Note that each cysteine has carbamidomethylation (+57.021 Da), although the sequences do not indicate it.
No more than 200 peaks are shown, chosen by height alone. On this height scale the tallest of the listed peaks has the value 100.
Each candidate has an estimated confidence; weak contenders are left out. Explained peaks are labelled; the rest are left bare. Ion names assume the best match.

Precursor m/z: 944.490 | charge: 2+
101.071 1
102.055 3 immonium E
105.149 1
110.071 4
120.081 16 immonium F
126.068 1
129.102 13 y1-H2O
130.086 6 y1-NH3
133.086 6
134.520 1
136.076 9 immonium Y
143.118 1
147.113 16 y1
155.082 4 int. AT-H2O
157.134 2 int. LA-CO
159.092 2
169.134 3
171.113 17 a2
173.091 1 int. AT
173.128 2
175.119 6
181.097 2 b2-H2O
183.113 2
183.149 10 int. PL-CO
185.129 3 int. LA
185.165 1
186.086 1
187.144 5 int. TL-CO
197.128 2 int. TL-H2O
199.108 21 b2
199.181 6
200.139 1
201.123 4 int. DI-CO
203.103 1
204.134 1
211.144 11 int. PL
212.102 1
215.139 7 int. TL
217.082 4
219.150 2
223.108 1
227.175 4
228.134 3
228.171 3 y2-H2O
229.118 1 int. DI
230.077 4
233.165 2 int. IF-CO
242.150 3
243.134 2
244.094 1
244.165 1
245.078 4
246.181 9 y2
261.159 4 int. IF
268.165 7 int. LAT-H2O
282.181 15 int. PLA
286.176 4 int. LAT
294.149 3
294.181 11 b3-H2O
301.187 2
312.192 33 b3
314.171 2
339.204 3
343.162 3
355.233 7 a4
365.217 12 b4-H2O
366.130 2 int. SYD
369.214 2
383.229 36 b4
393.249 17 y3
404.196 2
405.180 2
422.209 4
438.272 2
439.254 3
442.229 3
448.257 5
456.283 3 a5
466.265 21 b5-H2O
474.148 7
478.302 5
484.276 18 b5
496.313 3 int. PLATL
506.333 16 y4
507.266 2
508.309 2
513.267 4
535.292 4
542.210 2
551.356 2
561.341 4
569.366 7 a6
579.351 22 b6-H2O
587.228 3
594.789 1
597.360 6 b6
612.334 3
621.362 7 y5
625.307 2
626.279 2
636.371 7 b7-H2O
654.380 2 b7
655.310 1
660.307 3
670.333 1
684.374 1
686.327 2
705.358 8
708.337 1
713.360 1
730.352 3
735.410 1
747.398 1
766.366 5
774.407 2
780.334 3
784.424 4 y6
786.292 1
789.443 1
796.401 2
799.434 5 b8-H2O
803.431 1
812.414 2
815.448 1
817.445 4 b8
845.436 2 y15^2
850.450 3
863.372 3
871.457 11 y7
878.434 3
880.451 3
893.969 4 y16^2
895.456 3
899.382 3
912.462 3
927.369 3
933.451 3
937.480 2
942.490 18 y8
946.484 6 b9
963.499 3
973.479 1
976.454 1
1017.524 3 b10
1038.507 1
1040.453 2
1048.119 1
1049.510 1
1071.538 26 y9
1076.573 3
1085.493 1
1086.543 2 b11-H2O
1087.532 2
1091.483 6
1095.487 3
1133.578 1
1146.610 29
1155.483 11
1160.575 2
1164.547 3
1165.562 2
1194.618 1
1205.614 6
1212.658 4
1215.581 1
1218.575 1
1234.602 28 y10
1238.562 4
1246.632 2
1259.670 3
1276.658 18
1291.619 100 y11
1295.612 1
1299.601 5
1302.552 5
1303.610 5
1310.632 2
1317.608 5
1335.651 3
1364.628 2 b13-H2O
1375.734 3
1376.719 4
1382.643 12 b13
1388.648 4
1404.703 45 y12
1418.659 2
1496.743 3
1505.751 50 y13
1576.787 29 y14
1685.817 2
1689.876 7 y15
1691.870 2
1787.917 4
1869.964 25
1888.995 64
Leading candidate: TPLATLGYEASYDIFVK
Reliability: 99%
Mods: none; Formula: C89H134N18O27; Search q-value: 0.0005

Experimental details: The sample material stems from Nicotiana benthamiana. Formaldehyde-fixed leaves; FANS then FAPS of CoilinA-GFP particles, ultracentrifugation; or TurboID biotin labelling with streptavidin enrichment. SDS-PAGE in-gel digestion, C18 StageTips; nanoLC-MS/MS on Exploris 480 (top20 HCD) or Q Exactive HF (top7). Experimental condition: material: leaf nuclear fractions and isolated Cajal bodies; extract: fluorescence-activated sorted nuclei and particles, crosslink reversed; method: label-free, Orbitrap Exploris 480, top20 HCD; pooled peak list. Protein cleavage by trypsin. Fragments with a clear isotope pattern were recalculated as singly charged ions.